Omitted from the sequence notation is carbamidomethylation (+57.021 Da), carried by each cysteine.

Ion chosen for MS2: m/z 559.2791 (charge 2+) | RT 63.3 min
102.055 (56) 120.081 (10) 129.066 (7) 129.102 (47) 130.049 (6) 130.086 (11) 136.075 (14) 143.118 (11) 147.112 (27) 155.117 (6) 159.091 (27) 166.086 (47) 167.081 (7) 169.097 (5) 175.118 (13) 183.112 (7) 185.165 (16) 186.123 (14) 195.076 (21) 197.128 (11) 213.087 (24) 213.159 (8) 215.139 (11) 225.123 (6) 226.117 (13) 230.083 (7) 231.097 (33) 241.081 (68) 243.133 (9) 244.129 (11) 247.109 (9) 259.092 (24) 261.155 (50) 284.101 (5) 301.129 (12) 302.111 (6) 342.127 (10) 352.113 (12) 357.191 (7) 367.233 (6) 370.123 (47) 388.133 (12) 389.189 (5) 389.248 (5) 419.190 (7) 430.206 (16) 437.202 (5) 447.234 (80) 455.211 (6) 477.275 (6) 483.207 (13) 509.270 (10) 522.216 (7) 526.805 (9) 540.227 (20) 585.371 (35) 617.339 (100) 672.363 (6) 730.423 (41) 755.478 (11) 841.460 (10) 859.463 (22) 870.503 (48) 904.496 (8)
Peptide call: EEELGIWNK
How sure: high
Mods: none
Chemical formula: C50H76N12O17
Calculated monoisotopic mass: 1116.5451 Da
Matched intensity: 62%
Cleavages seen: 6 of 8
Protein match: Ribonuclease (AXG93_1027s1120, A0A176W327)
Residues: 136-144
Protein's organism: Marchantia polymorpha
Order not shown by the fragments: G5-I6
Annotation: 617.339 y5, 447.234 y3, 241.081 b2-H2O, 102.055 a1, 261.155 y2, 129.102 y1-H2O, 370.123 b3-H2O, 730.423 y6, 231.097 a2, 159.091 Imm-W, 147.112 y1, 259.092 b2, 859.463 y7, 540.227 b5-H2O, 430.206 y3-NH3, 483.207 b4-H2O, 388.133 b3, 301.129 int. WN, 130.086 y1-NH3, 244.129 y2-NH3, 215.139 int. EL-CO, 841.460 y7-H2O, 243.133 int. EL, 357.191 int. GIW, 225.123 int. EL-H2O

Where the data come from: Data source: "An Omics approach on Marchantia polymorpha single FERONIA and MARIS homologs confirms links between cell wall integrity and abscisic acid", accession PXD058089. organism=Marchantia polymorpha. Experimental condition: run type: fraction series; material: thallus with rhizoids; pooled conditions: Tak-1, Tak-2, Mpfer-1, Mpmri-1; extract: strong cation exchange fractionation; fraction: SCX fraction 5. Enzyme used for proteolysis: trypsin. Instrument used: Q Exactive Plus. Fragmentation used: HCD.